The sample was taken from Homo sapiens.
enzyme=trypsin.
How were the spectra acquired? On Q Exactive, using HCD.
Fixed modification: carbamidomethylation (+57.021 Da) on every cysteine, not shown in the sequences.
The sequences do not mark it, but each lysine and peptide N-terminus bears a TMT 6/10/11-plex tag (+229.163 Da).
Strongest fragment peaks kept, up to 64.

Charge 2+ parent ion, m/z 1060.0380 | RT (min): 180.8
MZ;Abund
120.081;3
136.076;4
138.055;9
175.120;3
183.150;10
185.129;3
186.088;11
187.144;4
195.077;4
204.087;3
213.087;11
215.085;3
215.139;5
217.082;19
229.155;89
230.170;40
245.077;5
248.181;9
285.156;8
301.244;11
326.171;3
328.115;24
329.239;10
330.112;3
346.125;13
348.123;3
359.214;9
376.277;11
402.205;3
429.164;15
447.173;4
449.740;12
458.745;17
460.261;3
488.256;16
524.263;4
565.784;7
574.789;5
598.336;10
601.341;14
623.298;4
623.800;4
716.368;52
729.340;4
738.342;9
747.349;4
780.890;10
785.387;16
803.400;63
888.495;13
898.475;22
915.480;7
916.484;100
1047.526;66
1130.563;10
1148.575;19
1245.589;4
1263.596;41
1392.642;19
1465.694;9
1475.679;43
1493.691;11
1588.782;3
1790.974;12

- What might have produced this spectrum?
  EELDSLMTDETIANVPI (99%)

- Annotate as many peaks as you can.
  229.155,y2
359.214,b1
488.256,b2
601.341,b3
716.368,b4
803.400,b5
916.484,b6
1047.526,b7
1148.575,b8
1263.596,b9
1392.642,b10
1493.691,b11
785.387,b5-H2O
898.475,b6-H2O
1130.563,b8-H2O
1245.589,b9-H2O
1475.679,b11-H2O
460.261,a2
888.495,a6
1465.694,a11
185.129,internal IA
186.088,internal AN
187.144,internal TI-CO
215.139,internal TI
217.082,internal TD
245.077,internal DE
285.156,internal ANV
328.115,internal TDE-H2O
330.112,internal MTD-H2O
346.125,internal TDE
348.123,internal MTD
447.173,internal TDET
230.170,cleaved tag

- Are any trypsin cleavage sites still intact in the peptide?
  No missed cleavages.

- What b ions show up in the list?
  b1, b2, b3, b4, b5, b6, b7, b8, b9, b10 and b11.

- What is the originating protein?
  Small COPII coat GTPase SAR1B (SAR1B, Q9Y6B6), residues 113 to 129.